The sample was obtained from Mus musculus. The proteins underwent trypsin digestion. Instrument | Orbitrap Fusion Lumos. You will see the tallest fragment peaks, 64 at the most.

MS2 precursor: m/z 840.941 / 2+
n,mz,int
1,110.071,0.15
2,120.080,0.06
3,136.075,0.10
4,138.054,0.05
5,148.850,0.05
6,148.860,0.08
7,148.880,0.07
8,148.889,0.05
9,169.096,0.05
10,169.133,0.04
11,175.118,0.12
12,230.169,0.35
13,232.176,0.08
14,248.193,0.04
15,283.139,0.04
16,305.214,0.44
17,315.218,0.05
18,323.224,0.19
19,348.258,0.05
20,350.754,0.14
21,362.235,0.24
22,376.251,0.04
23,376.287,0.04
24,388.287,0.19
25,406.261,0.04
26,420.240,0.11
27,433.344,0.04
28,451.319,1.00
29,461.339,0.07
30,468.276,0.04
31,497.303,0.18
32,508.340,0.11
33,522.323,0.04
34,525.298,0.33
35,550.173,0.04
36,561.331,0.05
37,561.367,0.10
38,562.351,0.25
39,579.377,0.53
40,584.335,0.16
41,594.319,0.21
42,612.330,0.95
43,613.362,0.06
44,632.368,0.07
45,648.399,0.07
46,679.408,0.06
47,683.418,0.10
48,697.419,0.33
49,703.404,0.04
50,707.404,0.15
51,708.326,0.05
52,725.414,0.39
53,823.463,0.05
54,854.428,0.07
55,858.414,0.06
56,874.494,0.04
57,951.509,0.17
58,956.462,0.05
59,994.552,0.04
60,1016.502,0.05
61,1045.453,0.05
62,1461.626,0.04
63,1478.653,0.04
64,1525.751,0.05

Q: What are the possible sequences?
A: [TMTpro]-N[Deamidated]SSTYWEGK[TMTpro], 0.95

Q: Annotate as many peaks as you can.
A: 451.319 = y1, 305.214 = cleaved tag, 420.240 = b1, 508.340 = y2, 136.075 = Y immonium, 858.414 = b5, 823.463 = y4

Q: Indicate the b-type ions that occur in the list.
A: b1 and b5.

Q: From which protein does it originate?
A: Threonine--tRNA ligase 1, cytoplasmic (Tars1, Q9D0R2), residues 279 to 287.

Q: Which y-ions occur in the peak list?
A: y1, y2 and y4.

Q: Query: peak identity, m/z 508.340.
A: m/z 508.340, ion y2, the last 2 residues (GK), charge 1+.